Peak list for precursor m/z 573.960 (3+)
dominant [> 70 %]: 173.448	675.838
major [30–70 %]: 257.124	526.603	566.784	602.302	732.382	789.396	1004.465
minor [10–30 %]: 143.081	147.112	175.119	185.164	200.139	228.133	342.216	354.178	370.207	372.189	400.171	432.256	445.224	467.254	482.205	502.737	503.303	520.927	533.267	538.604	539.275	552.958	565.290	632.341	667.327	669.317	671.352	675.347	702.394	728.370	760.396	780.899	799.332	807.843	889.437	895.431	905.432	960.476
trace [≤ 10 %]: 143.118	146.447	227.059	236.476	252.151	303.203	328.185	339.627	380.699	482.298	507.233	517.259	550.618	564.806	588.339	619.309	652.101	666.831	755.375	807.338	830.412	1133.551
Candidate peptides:
1) AANLFAKN(deam)EQEAKER - 99%
Modifications: deamidation on N8
Monoisotopic mass: 1718.8588 Da
Intensity explained: 56%
Cleavages seen: 12 of 14
Residues whose order the peaks leave open: K13-E14
Interpreted peaks:
y11++ 675.84
y13++ 789.40
y12++ 732.38
b3 257.12
y8 1004.47
y13+++ 526.60
y10++ 602.30
y9++ 566.78
y8++ 502.74
y7 889.44
y5 632.34
y1 175.12
b9 960.48
b2 143.08
int. AK 200.14
y6 760.40
y6-NH3++ 372.19
y7++ 445.22
y3 432.26
a4 342.22
y11-NH3++ 667.33
b4 370.21
int. NL 228.13
y13-NH3++ 780.90
y4 503.30
y11-H2O++ 666.83
y4++ 252.15
y6++ 380.70

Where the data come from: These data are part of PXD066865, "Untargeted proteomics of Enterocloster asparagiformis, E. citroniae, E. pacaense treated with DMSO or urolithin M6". Study of urolithin metabolism by gut Enterocloster species. Cultures of E. asparagiformis, E. citroniae and E. pacaense were treated with urolithin M6 or DMSO vehicle, and untargeted proteomics was used to find proteins induced by the urolithin, leading to a 10-hydroxy urolithin dehydroxylase operon (uxd). Recorded for this sample: material: cell lysate; treatment: vehicle (DMSO); time: 4 h. Enzyme used for proteolysis: trypsin. Mass spectrometer used: Orbitrap Fusion.